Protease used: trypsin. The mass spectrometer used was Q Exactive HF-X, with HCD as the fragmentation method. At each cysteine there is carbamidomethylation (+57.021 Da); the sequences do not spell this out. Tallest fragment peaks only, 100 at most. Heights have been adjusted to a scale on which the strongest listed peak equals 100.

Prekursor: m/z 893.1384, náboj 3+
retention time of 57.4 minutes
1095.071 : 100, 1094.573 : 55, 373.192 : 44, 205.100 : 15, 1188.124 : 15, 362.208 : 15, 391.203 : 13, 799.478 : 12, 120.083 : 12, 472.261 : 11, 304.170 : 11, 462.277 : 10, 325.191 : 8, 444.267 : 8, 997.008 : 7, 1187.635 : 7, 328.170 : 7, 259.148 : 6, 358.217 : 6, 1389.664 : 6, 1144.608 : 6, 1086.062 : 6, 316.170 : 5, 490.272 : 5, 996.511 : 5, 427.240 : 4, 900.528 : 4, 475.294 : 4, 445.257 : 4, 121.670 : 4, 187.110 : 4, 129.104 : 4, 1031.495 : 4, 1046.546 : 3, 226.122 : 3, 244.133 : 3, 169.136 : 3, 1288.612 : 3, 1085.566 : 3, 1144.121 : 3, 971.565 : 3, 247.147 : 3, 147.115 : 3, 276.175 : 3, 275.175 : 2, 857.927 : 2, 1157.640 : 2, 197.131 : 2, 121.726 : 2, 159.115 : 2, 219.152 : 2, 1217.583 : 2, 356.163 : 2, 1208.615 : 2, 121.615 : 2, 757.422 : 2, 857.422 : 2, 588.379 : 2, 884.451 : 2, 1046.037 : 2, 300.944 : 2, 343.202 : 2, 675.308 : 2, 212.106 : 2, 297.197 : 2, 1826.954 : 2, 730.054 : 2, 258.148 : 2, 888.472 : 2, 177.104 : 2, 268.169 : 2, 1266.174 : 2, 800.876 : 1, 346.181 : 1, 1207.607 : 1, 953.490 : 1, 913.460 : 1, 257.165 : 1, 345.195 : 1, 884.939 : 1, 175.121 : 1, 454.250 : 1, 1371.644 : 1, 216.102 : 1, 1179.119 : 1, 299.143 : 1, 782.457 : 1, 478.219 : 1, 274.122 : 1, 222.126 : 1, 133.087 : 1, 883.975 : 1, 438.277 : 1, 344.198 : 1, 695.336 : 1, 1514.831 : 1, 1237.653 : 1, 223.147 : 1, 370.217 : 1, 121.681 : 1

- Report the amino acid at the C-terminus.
  Lysine [K].

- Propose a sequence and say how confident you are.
    FGVSVPVSEFDRAEWATPNLISQK 0.99

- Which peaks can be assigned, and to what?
  imm. F	120.083
y1-H2O	129.104
y1	147.115
int. VS-CO	159.115
int. VP-CO	169.136
a2	177.104
int. VS	187.110
int. VP	197.131
b2	205.100
int. PN	212.106
int. SQ	216.102
int. GVS-H2O	226.122
int. GVS	244.133
y2-H2O	257.165
y2-NH3	258.148
y2	275.175
a3	276.175
b3	304.170
int. PNL	325.191
y6-NH3++	343.202
y3-H2O	344.198
y3	362.208
b4-H2O	373.192
b4	391.203
int. PNLI	438.277
a5	462.277
b5-H2O	472.261
y4	475.294
b5	490.272
y5	588.379
int. PVSEFD	675.308
y13++	757.422
y7-NH3	782.457
y7	799.478
y15++	888.472
y8	900.528
y9	971.565
y17++	996.511
y17++ M+1	997.008
y18++	1046.037
y18++ M+1	1046.546
y19-H2O++	1085.566
y19-NH3++	1086.062
y19++	1094.573
y19++ M+1	1095.071
y10	1157.640

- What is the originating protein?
  D-alanyl carrier protein (dltC, A0AAW8RFU2, Carnobacterium divergens), residues 50 to 73.

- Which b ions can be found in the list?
  b2, b3, b4 and b5.

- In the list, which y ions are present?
  y1, y2, y3, y4, y5, y7, y8, y9, y10, y13, y15, y17, y18 and y19.

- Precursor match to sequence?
  The theoretical value, m/z 893.1255, yields a relative error of +14.4 ppm.